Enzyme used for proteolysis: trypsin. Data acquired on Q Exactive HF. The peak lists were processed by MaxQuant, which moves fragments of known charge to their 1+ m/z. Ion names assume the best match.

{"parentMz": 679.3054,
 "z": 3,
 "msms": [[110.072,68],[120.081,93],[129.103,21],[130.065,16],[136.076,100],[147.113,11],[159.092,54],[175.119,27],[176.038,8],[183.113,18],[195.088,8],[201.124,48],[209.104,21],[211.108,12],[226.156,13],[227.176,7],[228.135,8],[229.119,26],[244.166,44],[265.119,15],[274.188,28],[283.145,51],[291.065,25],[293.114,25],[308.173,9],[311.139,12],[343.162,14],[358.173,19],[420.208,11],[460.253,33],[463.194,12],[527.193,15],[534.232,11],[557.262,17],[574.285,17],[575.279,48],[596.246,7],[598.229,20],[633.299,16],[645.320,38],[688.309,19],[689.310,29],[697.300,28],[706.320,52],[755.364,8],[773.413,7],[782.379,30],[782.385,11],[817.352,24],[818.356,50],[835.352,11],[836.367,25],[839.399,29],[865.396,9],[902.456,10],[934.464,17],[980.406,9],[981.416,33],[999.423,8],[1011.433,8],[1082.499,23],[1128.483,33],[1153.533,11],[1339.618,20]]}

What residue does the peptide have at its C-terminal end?
K, that is, lysine.

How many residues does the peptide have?
A total of 18 residues.

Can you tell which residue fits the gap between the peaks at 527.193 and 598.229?
The step is 71.036; alanine (A) has residue mass 71.037 and matches it.

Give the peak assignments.
| m/z | ion |
|---|---|
| 110.072 | immonium H |
| 129.103 | y1-H2O |
| 147.113 | y1 |
| 159.092 | immonium W |
| 176.038 | b1 |
| 226.156 | y2-H2O |
| 244.166 | y2 |
| 291.065 | b2 |
| 308.173 | VHA internal |
| 420.208 | y8 2+ |
| 463.194 | b4-CH4SO |
| 527.193 | b4 |
| 534.232 | b5-CH4SO |
| 557.262 | y5-NH3 |
| 574.285 | y5 |
| 598.229 | b5 |
| 633.299 | b6-CH4SO |
| 645.320 | y6 |
| 697.300 | b6 |
| 755.364 | y14 2+ |
| 782.379 | y7 |
| 839.399 | y8 |
| 1011.433 | b9 |
| 1082.499 | y10 |
| 1153.533 | y11 |
| 1339.618 | y12 |

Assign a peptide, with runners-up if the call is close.
#1 [Formyl]-M[Oxidation]DVHAVWAGWGHASENPK (0.90)